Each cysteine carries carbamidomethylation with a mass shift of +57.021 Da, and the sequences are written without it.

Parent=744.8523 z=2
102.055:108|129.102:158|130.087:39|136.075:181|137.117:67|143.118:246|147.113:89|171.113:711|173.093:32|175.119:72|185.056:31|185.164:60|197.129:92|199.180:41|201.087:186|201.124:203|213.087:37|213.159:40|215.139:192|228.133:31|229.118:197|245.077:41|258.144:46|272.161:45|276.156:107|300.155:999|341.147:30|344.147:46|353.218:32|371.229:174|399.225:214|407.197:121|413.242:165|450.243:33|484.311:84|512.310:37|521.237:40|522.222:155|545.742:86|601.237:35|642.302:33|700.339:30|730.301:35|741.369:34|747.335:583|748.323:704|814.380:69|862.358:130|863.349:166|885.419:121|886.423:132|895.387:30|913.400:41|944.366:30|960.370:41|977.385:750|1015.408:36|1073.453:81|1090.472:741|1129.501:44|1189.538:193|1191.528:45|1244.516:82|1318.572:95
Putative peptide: VAEVLNDPEN(deam)MEK (confidence 0.95)
Calculated mass: 1487.6814 Da; Error: +5.8 ppm; Matched intensity: 76%; Bond coverage: 10 of 12; Protein: Kinesin light chain 1 (KLC1, Q07866); Location: 506-518; Organism: Homo sapiens; Observed mass: 1487.690 Da
Ion assignments:
300.16: b3
977.39: y8
1090.47: y9
171.11: b2
748.32: y6
143.12: a2
399.23: b4
201.12: internal EV-28
229.12: internal EV
1189.54: y10
201.09: internal AE
371.23: a4
863.35: y7
413.24: internal AEVL
129.10: y1-18
522.22: y4
407.20: y3
102.06: Imm-E
276.16: y2
1318.57: y11
147.11: y1
545.74: y9^2
484.31: a5
1073.45: y9-17
185.16: internal VL-28
258.14: y2-18
272.16: a3
960.37: y8-17
245.08: internal EN(deam)
213.16: internal VL
130.09: y1-17
213.09: internal DP
512.31: b5
730.30: y6-18
741.37: b7
173.09: internal AE-28
228.13: internal LN

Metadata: Species: Homo sapiens. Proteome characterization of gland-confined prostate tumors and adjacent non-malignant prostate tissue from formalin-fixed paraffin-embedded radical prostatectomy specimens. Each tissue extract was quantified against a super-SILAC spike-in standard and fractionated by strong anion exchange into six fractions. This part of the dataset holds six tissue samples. Sample details: material: FFPE prostate tissue; extract: whole cell protein extract; method: super-SILAC spike-in, SAX fractionation, Q Exactive. The protease used was trypsin. How were the ions fragmented? By HCD.